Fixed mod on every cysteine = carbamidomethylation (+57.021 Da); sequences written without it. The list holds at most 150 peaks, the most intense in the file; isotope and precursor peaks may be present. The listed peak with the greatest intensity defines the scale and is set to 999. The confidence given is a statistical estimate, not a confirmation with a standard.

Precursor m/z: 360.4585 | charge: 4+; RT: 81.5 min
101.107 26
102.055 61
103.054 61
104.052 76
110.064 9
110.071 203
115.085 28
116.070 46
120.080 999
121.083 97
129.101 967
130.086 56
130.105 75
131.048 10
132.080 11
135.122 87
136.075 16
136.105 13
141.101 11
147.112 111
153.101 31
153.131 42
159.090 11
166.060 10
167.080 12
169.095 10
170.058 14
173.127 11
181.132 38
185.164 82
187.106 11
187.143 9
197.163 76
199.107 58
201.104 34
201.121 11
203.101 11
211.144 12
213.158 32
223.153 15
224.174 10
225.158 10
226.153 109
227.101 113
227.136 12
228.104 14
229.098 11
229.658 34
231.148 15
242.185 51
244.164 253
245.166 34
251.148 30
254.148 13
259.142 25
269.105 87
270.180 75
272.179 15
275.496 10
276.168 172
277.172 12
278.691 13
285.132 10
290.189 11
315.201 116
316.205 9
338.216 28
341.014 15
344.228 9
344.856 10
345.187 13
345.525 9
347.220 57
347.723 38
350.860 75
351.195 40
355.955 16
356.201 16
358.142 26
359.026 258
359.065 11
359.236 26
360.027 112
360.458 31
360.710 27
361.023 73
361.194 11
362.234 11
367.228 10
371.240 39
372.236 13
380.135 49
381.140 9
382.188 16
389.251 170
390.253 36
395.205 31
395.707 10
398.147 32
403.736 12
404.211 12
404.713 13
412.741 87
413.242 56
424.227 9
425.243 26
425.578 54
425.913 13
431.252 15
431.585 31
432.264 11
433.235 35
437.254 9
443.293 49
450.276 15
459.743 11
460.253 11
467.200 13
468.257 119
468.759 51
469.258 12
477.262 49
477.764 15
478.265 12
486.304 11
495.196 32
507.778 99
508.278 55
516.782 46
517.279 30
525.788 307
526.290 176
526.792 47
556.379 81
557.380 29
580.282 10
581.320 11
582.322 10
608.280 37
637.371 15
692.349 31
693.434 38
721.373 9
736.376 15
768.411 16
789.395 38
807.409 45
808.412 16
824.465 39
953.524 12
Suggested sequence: FKIPEMHLKAPK - 99%
Theoretical neutral mass: 1437.8166 Da
Error: -8.1 ppm
Matched intensity: 73%
Source protein: Neuroblast differentiation-associated protein AHNAK (AHNAK, Q09666)
Position in protein: 3733-3744
Organism: Homo sapiens
Matched peaks: imm. K at 101.107 | imm. E at 102.055 | imm. M at 104.052 | imm. H at 110.071 | imm. F at 120.080 | imm. F isotope at 121.083 | y1-H2O at 129.101 | y1-NH3 at 130.086 | y1-H2O isotope at 130.105 | int. AP-CO at 141.101 | y1 at 147.112 | int. AP at 169.095 | int. PE-CO at 199.107 | int. IP at 211.144 | int. HL-CO at 223.153 | y2-H2O at 226.153 | int. PE at 227.101 | y2-NH3 at 227.136 | int. PE isotope at 228.104 | int. KI at 242.185 | y2 at 244.164 | y2 isotope at 245.166 | int. HL at 251.148 | b2-NH3 at 259.142 | int. MH at 269.105 | y5-NH3²⁺ at 270.180 | y7³⁺ at 275.496 | b2 at 276.168 | b2 isotope at 277.172 | y5²⁺ at 278.691 | y3 at 315.201 | y3 isotope at 316.205 | y6²⁺ at 347.220 | y6²⁺ isotope at 347.723 | y9³⁺ at 350.860 | y9³⁺ isotope at 351.195 | parent-H2O⁴⁺ at 355.955 | parent-NH3⁴⁺ at 356.201 | int. PEM at 358.142 | parent⁴⁺ at 360.458 | parent⁴⁺ isotope at 360.710 | b3-H2O at 371.240 | int. EMH-H2O at 380.135 | int. EMH-H2O isotope at 381.140 | int. MHL at 382.188 | b3 at 389.251 | b3 isotope at 390.253 | int. EMH at 398.147 | y7²⁺ at 412.741 | y7²⁺ isotope at 413.242 | y11³⁺ at 431.252 | y4 at 443.293 | int. HLKA at 450.276 | y8-H2O²⁺ at 468.257 | y8-H2O²⁺ isotope at 468.759 | y8-H2O²⁺ 2nd isotope at 469.258 | y8²⁺ at 477.262 | y8²⁺ isotope at 477.764 | y8²⁺ 2nd isotope at 478.265 | b4 at 486.304 | int. PEMH at 495.196 | y9-H2O²⁺ at 516.782 | y9²⁺ at 525.788 | y9²⁺ isotope at 526.290 | y9²⁺ 2nd isotope at 526.792 | y5 at 556.379 | y5 isotope at 557.380 | int. PEMHL at 608.280 | y11-H2O²⁺ at 637.371 | y6 at 693.434 | int. PEMHLK at 736.376 | y8 at 953.524

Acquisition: Sample: Homo sapiens. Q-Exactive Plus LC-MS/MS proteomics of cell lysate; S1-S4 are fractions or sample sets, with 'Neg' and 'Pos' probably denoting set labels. The protease here was trypsin. Method used for fragmentation: HCD.